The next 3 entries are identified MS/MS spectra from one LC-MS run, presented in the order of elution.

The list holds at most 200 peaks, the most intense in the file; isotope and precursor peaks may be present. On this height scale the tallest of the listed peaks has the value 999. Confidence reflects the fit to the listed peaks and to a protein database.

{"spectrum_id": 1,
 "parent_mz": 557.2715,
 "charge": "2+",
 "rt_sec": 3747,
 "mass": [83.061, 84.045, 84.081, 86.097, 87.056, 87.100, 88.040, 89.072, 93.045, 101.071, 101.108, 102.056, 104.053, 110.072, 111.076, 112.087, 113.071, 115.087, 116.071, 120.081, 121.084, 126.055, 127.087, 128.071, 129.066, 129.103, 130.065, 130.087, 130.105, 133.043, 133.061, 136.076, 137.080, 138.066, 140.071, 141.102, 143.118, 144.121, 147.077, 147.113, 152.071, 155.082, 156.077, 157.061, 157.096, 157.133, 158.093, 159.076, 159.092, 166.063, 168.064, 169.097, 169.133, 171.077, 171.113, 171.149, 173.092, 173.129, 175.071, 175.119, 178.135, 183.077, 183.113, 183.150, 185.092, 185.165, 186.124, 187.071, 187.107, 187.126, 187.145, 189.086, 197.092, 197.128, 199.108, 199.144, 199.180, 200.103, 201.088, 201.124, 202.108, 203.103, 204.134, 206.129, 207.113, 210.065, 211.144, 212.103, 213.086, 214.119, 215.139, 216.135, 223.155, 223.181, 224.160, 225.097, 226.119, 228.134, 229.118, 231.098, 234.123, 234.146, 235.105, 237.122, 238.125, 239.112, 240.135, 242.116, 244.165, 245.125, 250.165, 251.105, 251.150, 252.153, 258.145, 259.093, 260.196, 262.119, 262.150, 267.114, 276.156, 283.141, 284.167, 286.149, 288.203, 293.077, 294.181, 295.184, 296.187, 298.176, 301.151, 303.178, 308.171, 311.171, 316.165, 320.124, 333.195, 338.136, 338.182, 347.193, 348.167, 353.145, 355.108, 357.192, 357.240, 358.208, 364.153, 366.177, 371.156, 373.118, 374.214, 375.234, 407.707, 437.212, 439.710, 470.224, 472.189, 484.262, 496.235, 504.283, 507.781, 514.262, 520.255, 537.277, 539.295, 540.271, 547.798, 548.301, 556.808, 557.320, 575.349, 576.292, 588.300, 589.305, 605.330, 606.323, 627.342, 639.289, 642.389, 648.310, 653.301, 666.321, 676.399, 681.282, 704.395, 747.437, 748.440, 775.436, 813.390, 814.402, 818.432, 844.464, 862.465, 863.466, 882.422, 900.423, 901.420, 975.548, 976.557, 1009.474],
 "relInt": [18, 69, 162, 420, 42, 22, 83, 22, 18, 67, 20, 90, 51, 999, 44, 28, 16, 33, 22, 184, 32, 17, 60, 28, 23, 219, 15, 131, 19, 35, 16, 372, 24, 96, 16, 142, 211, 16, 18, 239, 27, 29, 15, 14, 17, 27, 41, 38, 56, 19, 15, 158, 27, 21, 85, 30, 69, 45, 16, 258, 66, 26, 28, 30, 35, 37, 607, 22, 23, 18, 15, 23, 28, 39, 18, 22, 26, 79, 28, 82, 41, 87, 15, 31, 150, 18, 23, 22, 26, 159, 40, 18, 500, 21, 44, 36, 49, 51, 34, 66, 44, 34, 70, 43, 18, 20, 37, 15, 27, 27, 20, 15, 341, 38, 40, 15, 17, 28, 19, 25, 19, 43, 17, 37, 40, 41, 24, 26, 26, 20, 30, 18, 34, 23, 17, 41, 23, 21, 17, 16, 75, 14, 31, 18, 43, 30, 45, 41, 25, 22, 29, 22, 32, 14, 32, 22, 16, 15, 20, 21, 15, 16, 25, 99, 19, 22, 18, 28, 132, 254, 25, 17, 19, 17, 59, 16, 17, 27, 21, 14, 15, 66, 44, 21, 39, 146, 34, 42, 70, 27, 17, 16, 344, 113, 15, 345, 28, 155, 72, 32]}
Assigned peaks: 175.12: y1; 303.18: y2; 374.21: y3; 537.28: y4; 666.32: y5; 813.39: y6; 900.42: y7; 214.12: b2; 301.15: b3; 158.09: y1-NH3; 286.15: y2-NH3; 357.19: y3-NH3; 520.26: y4-NH3; 648.31: y5-H2O; 197.09: b2-NH3; 283.14: b3-H2O; 87.06: a1; 186.12: a2; 364.15: internal SFE; 84.05: imm E-H2O; 101.07: imm Q; 102.06: imm E; 112.09: imm R-NH3; 120.08: imm F; 136.08: imm Y; 121.08: imm F isotope; 137.08: imm Y isotope; 187.13: a2 isotope; 901.42: y7 isotope
Top candidate: NVSFEYAQR [99%]
Cleavages seen: 7 of 8 | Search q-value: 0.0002 | Organism: Caenorhabditis elegans | Order not fixed by the main ion series: N1-V2

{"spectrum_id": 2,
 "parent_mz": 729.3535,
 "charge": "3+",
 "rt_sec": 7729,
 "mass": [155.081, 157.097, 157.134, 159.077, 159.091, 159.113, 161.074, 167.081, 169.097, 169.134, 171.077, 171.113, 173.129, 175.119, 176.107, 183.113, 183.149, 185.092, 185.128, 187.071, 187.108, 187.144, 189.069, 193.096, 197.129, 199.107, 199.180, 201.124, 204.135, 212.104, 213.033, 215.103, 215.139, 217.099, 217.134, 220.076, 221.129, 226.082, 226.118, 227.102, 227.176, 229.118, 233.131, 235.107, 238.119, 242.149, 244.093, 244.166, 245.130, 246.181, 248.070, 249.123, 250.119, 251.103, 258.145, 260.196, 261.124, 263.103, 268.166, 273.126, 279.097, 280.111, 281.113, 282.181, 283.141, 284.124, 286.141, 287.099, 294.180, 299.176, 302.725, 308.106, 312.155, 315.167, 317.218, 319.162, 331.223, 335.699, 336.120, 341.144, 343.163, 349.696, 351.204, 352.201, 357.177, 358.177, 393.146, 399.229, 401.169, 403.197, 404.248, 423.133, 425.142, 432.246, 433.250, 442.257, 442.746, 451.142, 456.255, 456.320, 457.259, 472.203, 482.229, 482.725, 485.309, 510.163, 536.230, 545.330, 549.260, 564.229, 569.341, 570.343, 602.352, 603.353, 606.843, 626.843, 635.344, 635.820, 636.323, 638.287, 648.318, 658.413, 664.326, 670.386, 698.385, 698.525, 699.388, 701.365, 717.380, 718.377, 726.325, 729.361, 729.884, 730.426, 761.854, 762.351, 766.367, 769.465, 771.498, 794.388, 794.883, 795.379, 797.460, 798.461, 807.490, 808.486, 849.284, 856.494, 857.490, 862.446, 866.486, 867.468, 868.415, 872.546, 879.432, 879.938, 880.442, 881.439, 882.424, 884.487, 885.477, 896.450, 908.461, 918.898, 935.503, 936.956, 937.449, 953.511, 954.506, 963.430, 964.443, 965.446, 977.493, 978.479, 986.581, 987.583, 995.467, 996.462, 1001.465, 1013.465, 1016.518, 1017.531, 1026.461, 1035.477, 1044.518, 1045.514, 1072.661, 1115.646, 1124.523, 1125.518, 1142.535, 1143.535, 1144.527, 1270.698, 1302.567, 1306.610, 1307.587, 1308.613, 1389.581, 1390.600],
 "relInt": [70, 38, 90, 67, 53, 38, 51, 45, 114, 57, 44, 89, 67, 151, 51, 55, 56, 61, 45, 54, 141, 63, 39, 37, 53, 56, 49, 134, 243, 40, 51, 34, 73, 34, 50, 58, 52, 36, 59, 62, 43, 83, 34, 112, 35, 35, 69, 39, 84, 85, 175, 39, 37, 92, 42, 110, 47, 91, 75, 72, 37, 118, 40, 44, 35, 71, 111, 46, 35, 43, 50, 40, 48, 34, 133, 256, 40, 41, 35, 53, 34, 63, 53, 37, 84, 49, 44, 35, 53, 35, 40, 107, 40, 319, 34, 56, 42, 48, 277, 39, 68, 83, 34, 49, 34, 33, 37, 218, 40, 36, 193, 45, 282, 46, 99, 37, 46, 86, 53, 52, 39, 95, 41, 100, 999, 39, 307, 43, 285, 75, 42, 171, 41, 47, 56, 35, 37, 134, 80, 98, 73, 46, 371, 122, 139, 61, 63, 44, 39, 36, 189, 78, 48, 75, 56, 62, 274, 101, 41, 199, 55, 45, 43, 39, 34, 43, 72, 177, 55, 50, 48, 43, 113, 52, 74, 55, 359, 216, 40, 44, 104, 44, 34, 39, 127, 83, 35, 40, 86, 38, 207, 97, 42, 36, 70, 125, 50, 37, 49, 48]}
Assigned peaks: 246.18: y2; 317.22: y3; 159.11: y3++; 432.25: y4; 545.33: y5; 602.35: y6; 717.38: y7; 880.44: y8; 995.47: y9; 1142.54: y10; 1302.57: y11; 456.26: b4; 569.34: b5; 698.39: b6; 349.70: b6++; 797.46: b7; 399.23: b7++; 884.49: b8; 442.75: b8++; 1044.52: b9; 1306.61: b11; 1124.52: y10-H2O; 867.47: b8-NH3; 670.39: a6; 856.49: a8; 1016.52: a9; 159.08: internal AD-CO; 169.10: internal VS-H2O; 171.11: internal GI; 187.07: internal AD; 187.11: internal VS; 201.12: internal DI-CO; 220.08: internal SC(cam)-CO; 229.12: internal DI; 235.11: internal FD-CO; 248.07: internal SC(cam); 251.10: internal DY-CO; 263.10: internal FD; 279.10: internal DY; 280.11: internal C(cam)F-CO; 286.14: internal DGI; 308.11: internal C(cam)F; 336.12: internal YDG; 357.18: internal GIDA; 401.17: internal DGID; 423.13: internal C(cam)FD; 510.16: internal SC(cam)FD; 281.11: internal C(cam)F-CO isotope; 433.25: y4 isotope; 457.26: b4 isotope; 570.34: b5 isotope; 603.35: y6 isotope; 699.39: b6 isotope; 718.38: y7 isotope; 798.46: b7 isotope; 857.49: a8 isotope; 881.44: y8 isotope; 996.46: y9 isotope; 1017.53: a9 isotope; 1045.51: b9 isotope; 1125.52: y10-H2O isotope; 1143.54: y10 isotope
Top candidate: IRADIEVSC(cam)FDYDGIDAVK [99%]
Cleavages seen: 14 of 18 | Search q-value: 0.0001 | Organism: Caenorhabditis elegans | Order not fixed by the main ion series: I1-D4, V18-K19

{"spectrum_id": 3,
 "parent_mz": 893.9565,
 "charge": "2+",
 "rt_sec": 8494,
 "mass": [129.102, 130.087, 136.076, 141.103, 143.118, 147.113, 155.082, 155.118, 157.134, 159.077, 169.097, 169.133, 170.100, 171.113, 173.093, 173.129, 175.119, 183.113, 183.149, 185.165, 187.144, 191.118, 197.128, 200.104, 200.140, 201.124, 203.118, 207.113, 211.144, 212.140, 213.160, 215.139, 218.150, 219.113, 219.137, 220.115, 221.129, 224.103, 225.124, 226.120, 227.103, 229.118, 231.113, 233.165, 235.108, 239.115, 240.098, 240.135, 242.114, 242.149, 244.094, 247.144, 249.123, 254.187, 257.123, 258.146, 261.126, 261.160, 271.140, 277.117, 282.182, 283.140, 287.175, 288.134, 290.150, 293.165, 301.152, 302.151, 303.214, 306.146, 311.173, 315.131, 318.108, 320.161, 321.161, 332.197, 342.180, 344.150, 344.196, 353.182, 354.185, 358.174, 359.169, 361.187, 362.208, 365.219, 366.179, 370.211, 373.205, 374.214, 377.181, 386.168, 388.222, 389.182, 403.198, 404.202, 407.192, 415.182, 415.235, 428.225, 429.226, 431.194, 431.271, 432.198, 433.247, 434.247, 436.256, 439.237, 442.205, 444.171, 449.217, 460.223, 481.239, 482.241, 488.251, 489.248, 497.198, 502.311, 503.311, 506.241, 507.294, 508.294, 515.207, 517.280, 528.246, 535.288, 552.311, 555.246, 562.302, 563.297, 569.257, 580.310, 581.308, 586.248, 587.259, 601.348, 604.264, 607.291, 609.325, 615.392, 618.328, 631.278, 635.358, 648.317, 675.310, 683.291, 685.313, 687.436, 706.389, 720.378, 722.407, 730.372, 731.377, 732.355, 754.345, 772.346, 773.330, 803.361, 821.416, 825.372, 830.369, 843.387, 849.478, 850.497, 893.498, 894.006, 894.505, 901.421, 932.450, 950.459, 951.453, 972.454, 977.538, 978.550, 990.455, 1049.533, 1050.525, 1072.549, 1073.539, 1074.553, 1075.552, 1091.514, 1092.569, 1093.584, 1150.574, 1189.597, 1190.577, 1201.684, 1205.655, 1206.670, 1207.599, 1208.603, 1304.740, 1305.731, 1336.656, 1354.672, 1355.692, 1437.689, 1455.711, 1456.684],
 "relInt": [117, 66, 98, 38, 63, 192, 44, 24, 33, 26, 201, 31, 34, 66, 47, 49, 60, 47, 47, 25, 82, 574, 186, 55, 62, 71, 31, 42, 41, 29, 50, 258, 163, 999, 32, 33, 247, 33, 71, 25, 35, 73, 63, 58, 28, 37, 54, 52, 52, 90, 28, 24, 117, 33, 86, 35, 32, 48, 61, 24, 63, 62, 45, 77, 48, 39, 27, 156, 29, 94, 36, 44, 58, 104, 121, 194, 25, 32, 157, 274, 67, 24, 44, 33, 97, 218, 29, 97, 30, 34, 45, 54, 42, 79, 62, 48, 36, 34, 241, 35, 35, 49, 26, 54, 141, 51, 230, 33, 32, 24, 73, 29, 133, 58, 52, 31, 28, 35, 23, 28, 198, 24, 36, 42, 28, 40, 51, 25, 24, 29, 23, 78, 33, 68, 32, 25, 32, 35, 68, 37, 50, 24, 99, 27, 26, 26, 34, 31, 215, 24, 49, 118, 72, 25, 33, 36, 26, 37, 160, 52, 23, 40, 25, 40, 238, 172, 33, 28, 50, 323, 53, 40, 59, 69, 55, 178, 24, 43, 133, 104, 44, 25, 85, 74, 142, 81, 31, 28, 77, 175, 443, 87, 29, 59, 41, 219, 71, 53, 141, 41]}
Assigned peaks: 147.11: y1; 218.15: y2; 365.22: y3; 436.26: y4; 507.29: y5; 635.36: y6; 706.39: y7; 821.42: y8; 950.46: y9; 1049.53: y10; 1150.57: y11; 1207.60: y12; 1354.67: y13; 1455.71: y14; 219.11: b2; 332.20: b3; 433.25: b4; 580.31: b5; 129.10: y1-H2O; 130.09: y1-NH3; 200.14: y2-H2O; 201.12: y2-NH3; 618.33: y6-NH3; 932.45: y9-H2O; 1189.60: y12-H2O; 1190.58: y12-NH3; 1336.66: y13-H2O; 415.24: b4-H2O; 562.30: b5-H2O; 720.38: b7-H2O; 191.12: a2; 159.08: internal GT; 187.14: internal IT-CO; 197.13: internal IT-H2O; 200.10: internal AQ; 215.14: internal IT; 221.13: internal TF-CO; 229.12: internal VE; 231.11: internal TF-H2O; 233.17: internal FI-CO; 240.14: internal GTV-H2O; 249.12: internal TF; 258.15: internal GTV; 261.16: internal FI; 271.14: internal AQA; 288.13: internal TFG-H2O; 290.15: internal AAF; 306.15: internal TFG; 315.13: internal DAQ; 342.18: internal AQAA; 344.20: internal FIT-H2O; 361.19: internal AAFA; 362.21: internal FIT; 386.17: internal DAQA; 407.19: internal TFGT; 415.18: internal VEDA; 444.17: internal EDAQ; 220.12: b2 isotope; 434.25: b4 isotope; 508.29: y5 isotope; 581.31: b5 isotope; 1208.60: y12 isotope
Top candidate: AFITFGTVEDAQAAFAK [99%]
Cleavages seen: 15 of 16 | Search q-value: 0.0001 | Organism: Caenorhabditis elegans | Order not fixed by the main ion series: A1-F2

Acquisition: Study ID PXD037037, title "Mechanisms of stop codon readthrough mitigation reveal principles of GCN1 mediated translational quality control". The study covers Caenorhabditis elegans and Homo sapiens. Digestion was done with trypsin. Mass spectrometer Q Exactive HF, fragmentation HCD.